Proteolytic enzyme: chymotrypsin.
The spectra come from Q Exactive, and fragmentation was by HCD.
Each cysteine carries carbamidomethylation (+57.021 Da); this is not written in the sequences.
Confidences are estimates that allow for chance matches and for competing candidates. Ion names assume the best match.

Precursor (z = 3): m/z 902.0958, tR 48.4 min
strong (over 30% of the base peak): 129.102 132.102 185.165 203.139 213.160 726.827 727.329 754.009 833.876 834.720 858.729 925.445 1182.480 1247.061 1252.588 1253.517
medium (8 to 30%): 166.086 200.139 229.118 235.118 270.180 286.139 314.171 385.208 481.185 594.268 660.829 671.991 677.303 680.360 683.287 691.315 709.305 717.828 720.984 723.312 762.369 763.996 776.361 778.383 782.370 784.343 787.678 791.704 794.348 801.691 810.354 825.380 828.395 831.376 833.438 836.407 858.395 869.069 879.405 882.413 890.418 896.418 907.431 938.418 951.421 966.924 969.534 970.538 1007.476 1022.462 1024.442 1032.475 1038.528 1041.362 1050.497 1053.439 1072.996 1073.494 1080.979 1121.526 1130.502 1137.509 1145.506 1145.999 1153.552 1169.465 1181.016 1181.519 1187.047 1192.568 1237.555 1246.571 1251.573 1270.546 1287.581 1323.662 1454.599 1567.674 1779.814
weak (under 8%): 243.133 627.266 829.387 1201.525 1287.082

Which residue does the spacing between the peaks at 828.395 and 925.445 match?
Taking the difference yields 97.050, in agreement with proline (P), residue mass 97.053.

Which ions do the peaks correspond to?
[(185.17, "a2"), (925.45, "y8"), (213.16, "b2"), (132.10, "y1"), (1253.52, "b11"), (727.33, "b13(2+) M+1"), (726.83, "b13(2+)"), (203.14, "y2"), (1182.48, "b10"), (833.88, "b15(2+)"), (481.19, "int(PHMD)"), (723.31, "int(PHMDIE)"), (1323.66, "y12"), (1251.57, "b22(2+)"), (776.36, "b14(2+)"), (1053.44, "b9"), (1153.55, "y10"), (594.27, "int(PHMDI)"), (1246.57, "y22(2+)"), (1038.53, "y9"), (890.42, "b16(2+)"), (1007.48, "b18(2+)"), (1130.50, "b20(2+)"), (1287.58, "b23(2+) M+1"), (691.32, "b12(2+)"), (778.38, "b7"), (1187.05, "b21(2+)"), (907.43, "y8-H2O"), (717.83, "b13-H2O(2+)"), (1073.49, "b19(2+) M+1"), (1779.81, "b16"), (1032.48, "y18(2+)"), (200.14, "int(AK)"), (314.17, "y3-H2O"), (385.21, "b4"), (869.07, "y23(3+)"), (235.12, "int(PH)"), (831.38, "y22(3+)"), (229.12, "int(DI)"), (286.14, "int(LGD)"), (896.42, "p-NH3(3+)"), (828.40, "y7"), (1073.00, "b19(2+)"), (270.18, "b3"), (938.42, "b8"), (1237.56, "y22-H2O(2+)"), (243.13, "int(IE)"), (1287.08, "b23(2+)"), (627.27, "b11(2+)")]

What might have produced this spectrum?
VLGDQQHCDEAKAVDIPHMDIEAL, near certain, 99%